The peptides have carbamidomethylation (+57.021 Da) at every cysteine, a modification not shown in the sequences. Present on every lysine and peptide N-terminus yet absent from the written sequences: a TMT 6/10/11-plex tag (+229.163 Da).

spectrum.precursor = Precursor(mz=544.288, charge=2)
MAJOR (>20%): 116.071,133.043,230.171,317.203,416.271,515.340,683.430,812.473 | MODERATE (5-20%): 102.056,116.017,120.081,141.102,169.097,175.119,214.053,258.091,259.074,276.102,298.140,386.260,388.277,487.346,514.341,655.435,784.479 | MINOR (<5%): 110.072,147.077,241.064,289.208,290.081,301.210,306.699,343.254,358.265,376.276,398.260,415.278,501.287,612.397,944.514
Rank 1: SVVPAECP
Match confidence: firm
Measured neutral mass: 1086.561 Da
Marked peaks: 102.056 is E immonium, 116.071 is y(1), 133.043 is C(cam) immonium, 141.102 is int(PA-CO), 169.097 is int(PA), 230.171 is tag ion, 258.091 is y(2)-H2O, 276.102 is y(2), 289.208 is a(1), 290.081 is int(EC), 298.140 is int(PAE), 317.203 is b(1), 388.277 is a(2), 398.260 is b(2)-H2O, 416.271 is b(2), 487.346 is a(3), 515.340 is b(3), 612.397 is b(4), 655.435 is a(5), 683.430 is b(5), 784.479 is a(6), 812.473 is b(6)

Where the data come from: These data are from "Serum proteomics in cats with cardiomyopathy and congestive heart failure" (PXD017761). Biological source: Felis catus. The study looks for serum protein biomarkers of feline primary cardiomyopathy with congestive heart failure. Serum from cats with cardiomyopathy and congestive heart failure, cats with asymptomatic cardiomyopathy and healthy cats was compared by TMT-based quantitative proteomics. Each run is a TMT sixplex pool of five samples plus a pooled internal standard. Recorded for this sample: material: serum. Peptides were generated by digestion with trypsin. Source instrument: Q Exactive.